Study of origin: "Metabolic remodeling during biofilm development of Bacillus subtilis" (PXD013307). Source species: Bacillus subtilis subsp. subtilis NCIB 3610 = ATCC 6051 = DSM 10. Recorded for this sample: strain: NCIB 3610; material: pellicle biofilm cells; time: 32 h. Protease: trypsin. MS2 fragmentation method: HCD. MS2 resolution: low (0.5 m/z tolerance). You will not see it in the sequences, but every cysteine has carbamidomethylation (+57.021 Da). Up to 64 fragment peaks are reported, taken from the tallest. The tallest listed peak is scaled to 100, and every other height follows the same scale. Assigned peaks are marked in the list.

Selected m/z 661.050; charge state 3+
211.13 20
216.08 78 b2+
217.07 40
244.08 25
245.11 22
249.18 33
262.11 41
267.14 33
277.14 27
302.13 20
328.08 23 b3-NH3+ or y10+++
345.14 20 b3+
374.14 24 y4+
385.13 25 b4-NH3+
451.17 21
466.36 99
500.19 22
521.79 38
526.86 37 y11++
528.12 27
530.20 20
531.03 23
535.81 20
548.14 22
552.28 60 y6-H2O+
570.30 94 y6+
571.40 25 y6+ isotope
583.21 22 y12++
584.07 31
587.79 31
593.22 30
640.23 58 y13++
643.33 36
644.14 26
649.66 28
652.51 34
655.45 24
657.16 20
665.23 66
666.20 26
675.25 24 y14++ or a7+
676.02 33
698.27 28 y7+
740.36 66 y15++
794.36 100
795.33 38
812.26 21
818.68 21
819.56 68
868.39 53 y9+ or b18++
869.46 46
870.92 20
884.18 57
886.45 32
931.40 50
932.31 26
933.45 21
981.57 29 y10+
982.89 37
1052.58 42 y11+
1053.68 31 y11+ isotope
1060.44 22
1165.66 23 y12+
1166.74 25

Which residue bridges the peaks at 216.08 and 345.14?
The interval measures 129.06 and matches glutamate (E), residue mass 129.04.

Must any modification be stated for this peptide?
Nope.

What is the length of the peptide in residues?
20 residues long.

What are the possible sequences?
TNEGTEALLALGIKPVGAVK
Match confidence: 0.99

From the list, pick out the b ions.
b2 and b3.

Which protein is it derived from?
Probable siderophore-binding lipoprotein YfiY (yfiY, O31567), residues 61 to 80.